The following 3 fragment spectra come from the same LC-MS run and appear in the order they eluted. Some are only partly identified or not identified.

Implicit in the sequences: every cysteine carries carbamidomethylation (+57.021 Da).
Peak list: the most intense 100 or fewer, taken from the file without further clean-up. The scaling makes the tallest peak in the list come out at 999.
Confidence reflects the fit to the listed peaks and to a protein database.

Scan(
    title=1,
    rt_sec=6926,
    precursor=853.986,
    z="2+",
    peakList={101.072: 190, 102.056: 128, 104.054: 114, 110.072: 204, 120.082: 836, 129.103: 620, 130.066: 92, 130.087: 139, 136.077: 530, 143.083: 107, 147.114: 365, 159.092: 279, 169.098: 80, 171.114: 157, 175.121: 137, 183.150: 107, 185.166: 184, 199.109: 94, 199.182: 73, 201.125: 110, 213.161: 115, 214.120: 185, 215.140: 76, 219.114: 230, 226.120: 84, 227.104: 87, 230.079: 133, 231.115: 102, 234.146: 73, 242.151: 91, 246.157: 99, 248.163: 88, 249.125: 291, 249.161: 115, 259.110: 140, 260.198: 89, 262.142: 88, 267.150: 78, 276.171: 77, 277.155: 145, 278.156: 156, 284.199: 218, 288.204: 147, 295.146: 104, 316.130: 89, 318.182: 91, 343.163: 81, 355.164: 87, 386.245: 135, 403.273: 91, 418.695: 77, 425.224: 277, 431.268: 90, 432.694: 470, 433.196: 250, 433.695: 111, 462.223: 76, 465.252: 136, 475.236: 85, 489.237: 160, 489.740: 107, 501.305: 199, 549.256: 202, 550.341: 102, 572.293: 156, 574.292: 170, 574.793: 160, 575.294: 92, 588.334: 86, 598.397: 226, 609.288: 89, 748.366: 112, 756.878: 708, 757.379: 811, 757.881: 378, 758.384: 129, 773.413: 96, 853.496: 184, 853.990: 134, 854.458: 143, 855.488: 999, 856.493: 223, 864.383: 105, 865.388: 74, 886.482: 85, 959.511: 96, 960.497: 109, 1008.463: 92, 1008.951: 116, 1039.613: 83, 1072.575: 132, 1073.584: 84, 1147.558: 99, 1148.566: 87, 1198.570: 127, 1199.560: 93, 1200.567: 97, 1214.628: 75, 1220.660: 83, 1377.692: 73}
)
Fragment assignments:
m/z 147.114: y1
m/z 248.163: y2
m/z 960.497: y8
m/z 1220.660: y10
m/z 386.245: b4
m/z 129.103: y1-H2O
m/z 130.087: y1-NH3
m/z 169.098: b2-NH3
m/z 101.072: imm. Q
m/z 102.056: imm. E
m/z 120.082: imm. F
Sequence: KGTVVFLDNILQETK as its M+2 isotope - 50%
Neutral mass: 1705.957 Da (M+2 peak)

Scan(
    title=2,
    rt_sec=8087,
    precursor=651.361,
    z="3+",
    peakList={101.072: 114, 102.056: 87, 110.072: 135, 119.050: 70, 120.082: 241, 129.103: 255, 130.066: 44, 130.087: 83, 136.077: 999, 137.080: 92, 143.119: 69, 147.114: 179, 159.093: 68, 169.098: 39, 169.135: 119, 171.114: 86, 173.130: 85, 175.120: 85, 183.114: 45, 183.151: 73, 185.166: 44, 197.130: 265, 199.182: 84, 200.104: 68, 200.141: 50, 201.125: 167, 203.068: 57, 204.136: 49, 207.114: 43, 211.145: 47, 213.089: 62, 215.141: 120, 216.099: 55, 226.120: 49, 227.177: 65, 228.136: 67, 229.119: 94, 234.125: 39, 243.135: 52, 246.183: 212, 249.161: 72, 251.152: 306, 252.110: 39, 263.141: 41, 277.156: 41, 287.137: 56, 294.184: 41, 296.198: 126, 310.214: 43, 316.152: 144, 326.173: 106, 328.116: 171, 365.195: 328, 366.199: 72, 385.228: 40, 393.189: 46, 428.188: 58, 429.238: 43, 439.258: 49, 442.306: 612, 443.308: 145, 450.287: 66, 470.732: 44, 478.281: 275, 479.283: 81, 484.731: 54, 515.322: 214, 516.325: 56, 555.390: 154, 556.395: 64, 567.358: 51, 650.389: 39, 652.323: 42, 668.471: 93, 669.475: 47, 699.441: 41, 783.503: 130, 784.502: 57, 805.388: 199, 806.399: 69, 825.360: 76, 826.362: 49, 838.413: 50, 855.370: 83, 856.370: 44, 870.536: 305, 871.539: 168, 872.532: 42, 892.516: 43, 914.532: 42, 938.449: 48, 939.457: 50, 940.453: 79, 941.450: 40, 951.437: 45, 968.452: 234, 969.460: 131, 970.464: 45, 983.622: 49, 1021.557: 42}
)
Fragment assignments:
m/z 147.114: y1
m/z 246.183: y2
m/z 173.130: y3++
m/z 442.306: y4
m/z 555.390: y5
m/z 668.471: y6
m/z 783.503: y7
m/z 870.536: y8
m/z 983.622: y9
m/z 251.152: b2
m/z 365.195: b3
m/z 478.281: b4
m/z 805.388: b7
m/z 968.452: b8
m/z 484.731: b8++
m/z 129.103: y1-H2O
m/z 130.087: y1-NH3
m/z 450.287: a4
m/z 940.453: a8
m/z 169.135: int PV-CO
m/z 183.114: int LS-H2O
m/z 183.151: int IP-CO
m/z 197.130: int PV
m/z 199.182: int IL-CO
m/z 200.141: int NI-CO
m/z 201.125: int LS
m/z 203.068: int SD
m/z 211.145: int IP
m/z 213.089: int PD
m/z 227.177: int IL
m/z 228.136: int NI
m/z 229.119: int DI
m/z 249.161: int YL-CO
m/z 252.110: int HN
m/z 277.156: int YL
m/z 296.198: int PVV
m/z 310.214: int LPV
m/z 316.152: int LSD
m/z 326.173: int IPD
m/z 328.116: int PDD
m/z 429.238: int LSDI
m/z 439.258: int DILP
m/z 110.072: imm. H
m/z 136.077: imm. Y
m/z 137.080: imm. Y iso1
m/z 366.199: b3 iso1
m/z 443.308: y4 iso1
m/z 479.283: b4 iso1
m/z 556.395: y5 iso1
m/z 669.475: y6 iso1
m/z 784.502: y7 iso1
m/z 871.539: y8 iso1
m/z 941.450: a8 iso1
m/z 969.460: b8 iso1
m/z 970.464: b8 iso2
Sequence: LHNIPDDYLSDILPVVK as its M+1 isotope - 99%
Explained intensity: 73% | Species: Candida albicans | Neutral mass: 1951.061 Da (M+1 peak)

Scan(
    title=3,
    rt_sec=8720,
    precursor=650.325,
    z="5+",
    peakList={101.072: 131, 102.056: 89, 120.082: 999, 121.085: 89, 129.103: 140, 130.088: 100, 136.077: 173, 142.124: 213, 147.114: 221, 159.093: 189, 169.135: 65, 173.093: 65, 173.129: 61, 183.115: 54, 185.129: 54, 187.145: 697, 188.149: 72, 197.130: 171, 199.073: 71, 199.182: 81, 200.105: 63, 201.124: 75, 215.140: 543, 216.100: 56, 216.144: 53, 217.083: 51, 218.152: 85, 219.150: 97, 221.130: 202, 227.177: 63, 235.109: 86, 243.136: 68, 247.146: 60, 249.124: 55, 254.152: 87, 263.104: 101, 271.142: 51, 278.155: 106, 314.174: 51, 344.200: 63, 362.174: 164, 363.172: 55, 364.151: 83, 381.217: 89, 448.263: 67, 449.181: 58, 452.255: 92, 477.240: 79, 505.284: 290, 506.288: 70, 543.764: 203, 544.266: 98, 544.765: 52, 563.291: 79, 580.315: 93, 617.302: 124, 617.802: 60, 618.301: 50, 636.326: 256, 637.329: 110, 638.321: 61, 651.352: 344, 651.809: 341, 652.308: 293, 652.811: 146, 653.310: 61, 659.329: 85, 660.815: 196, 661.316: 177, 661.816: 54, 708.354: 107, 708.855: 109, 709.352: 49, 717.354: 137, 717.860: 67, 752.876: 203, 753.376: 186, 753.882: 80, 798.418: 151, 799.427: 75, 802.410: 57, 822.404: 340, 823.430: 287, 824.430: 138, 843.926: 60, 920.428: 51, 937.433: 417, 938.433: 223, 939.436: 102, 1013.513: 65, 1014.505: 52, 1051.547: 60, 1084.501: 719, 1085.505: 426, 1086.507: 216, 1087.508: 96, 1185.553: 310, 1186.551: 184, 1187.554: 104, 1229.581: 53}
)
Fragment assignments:
m/z 147.114: y1
m/z 218.152: y2
m/z 381.217: y3
m/z 452.255: y4
m/z 580.315: y5
m/z 798.418: y7
m/z 1013.513: y9
m/z 1229.581: y11
m/z 822.404: y15++
m/z 659.329: b6
m/z 543.764: b10++
m/z 617.302: b11++
m/z 660.815: b12++
m/z 717.354: b13++
m/z 752.876: b14++
m/z 802.410: b15++
m/z 129.103: y1-H2O
m/z 130.088: y1-NH3
m/z 201.124: y2-NH3
m/z 563.291: y5-NH3
m/z 708.354: b13-H2O++
m/z 843.926: b16-H2O++
m/z 271.142: int AQA
m/z 314.174: int ALE
m/z 101.072: imm. Q
m/z 102.056: imm. E
m/z 120.082: imm. F
m/z 136.077: imm. Y
m/z 121.085: imm. F iso1
m/z 544.266: b10++ iso1
m/z 544.765: b10++ iso2
m/z 617.802: b11++ iso1
m/z 618.301: b11++ iso2
m/z 661.316: b12++ iso1
m/z 661.816: b12++ iso2
m/z 708.855: b13-H2O++ iso1
m/z 709.352: b13-H2O++ iso2
m/z 717.860: b13++ iso1
m/z 753.376: b14++ iso1
m/z 753.882: b14++ iso2
m/z 799.427: y7 iso1
Sequence: SPSHLHPMAQFSIAVTALESESQFAQAYAK as its M+1 isotope - 99%
Explained intensity: 36% | Species: Candida albicans | Neutral mass: 3246.589 Da (M+1 peak)

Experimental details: The biological material was derived from Candida albicans. Conditions of this sample: material: isolated mitochondria; extract: FASP trypsin digest. Digested with trypsin. Spectra were recorded on LTQ Orbitrap Elite using HCD fragmentation.